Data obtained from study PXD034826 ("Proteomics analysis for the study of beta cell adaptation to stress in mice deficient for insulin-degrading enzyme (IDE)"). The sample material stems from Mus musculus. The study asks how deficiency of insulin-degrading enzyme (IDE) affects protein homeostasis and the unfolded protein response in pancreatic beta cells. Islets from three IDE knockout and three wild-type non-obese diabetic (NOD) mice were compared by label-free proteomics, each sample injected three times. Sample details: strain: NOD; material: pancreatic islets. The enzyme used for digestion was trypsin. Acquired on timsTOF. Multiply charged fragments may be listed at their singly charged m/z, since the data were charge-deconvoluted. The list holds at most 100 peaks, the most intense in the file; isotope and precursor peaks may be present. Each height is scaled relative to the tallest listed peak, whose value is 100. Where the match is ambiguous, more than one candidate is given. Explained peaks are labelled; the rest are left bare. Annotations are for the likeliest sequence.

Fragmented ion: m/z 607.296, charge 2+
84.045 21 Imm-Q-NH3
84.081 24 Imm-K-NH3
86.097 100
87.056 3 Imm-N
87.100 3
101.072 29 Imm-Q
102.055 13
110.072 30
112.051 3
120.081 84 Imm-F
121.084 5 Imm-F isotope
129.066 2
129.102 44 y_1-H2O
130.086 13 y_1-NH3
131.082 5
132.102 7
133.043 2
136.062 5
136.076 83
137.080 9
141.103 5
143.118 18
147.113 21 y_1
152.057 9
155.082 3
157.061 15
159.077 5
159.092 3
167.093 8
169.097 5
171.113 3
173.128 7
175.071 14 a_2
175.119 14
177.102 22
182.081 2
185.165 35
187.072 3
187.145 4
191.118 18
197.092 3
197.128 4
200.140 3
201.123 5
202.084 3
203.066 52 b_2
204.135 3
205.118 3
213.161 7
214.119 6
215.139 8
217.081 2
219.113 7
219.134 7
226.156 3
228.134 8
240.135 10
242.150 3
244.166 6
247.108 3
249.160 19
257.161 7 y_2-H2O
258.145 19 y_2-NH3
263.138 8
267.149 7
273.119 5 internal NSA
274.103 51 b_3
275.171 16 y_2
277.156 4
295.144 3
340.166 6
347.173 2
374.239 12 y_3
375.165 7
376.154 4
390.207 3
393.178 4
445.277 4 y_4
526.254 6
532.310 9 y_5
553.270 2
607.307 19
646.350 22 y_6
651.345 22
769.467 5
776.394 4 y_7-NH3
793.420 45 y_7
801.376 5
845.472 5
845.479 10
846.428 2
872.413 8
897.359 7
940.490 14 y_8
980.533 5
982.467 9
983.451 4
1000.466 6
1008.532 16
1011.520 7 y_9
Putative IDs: {"SDAFFNSAVQK": "99%"}
Modified residues: none; Calculated mass: 1212.5775 Da; Matched intensity: 42%; Bond coverage: 9 of 10; Source protein: Dolichyl-diphosphooligosaccharide--protein glycosyltransferase 48 kDa subunit (Ddost, O54734); Position in protein: 250-260; Observed mass: 1212.577 Da; Termini: one end was not made by the enzyme